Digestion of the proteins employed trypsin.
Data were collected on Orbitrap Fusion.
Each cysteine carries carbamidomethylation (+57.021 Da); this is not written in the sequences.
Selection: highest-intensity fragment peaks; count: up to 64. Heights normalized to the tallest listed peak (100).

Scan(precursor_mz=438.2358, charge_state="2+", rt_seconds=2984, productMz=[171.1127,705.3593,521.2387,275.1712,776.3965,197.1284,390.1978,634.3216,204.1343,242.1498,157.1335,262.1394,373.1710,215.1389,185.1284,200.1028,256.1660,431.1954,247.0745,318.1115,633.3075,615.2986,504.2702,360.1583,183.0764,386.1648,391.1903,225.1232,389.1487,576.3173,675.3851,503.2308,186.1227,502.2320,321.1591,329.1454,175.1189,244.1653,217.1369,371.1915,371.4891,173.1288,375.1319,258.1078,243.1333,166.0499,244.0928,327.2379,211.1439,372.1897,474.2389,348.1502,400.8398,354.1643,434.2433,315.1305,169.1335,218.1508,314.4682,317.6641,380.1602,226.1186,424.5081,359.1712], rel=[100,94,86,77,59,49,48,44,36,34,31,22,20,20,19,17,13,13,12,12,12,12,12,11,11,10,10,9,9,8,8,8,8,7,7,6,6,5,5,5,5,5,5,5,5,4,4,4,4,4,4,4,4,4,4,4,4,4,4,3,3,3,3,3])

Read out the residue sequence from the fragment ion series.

The precursor is at m/z 438.2358, its charge is 2+, and its neutral mass is 874.457 Da.

The y ladder begins at 19.018 (water plus a proton) and is read from the C-terminus:
y2 204.1343: +185.1165 = perhaps G + K (order unknown)
y3 275.1712: +71.0369 = A
y4 390.1978: +115.0266 = D
y5 521.2387: +131.0409 = M
y6 634.3216: +113.0829 = L/I
y7 705.3593: +71.0377 = A
y8 776.3965: +71.0372 = A
From the end of the y ladder to the whole peptide (MH+): 99.07 = V

For the b series, read from the N-terminus and start from a proton (1.007):
b2 171.1127: +170.1054 = perhaps A + V, or G + L/I (order unknown)
b3 242.1498: +71.0371 = A

Sequence with mass gaps: VAALMDA[gap 185.1165]. L is written for L/I.

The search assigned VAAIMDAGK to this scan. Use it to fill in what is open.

185.1165 Da is GK, whose residues add up to 185.116.
Its calculated mass is 874.458 Da, and the precursor gives 874.457.

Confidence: confident
Peak labels:
b(2): 171.1127
y(7): 705.3593
y(5): 521.2387
y(3): 275.1712
y(8): 776.3965
y(4): 390.1978
y(6): 634.3216
y(2): 204.1343
b(3): 242.1498
AI-CO internal: 157.1335
y(4)-NH3: 373.1710
AI internal: 185.1284
AAI internal: 256.1660
AIMD internal: 431.1954
MD internal: 247.0745
MDA internal: 318.1115
IMD internal: 360.1583
y(5)-H2O: 503.2308
y(2)-H2O: 186.1227
MDAG internal: 375.1319
DAG internal: 244.0928
y(4)-H2O: 372.1897
y(6)²⁺: 317.6641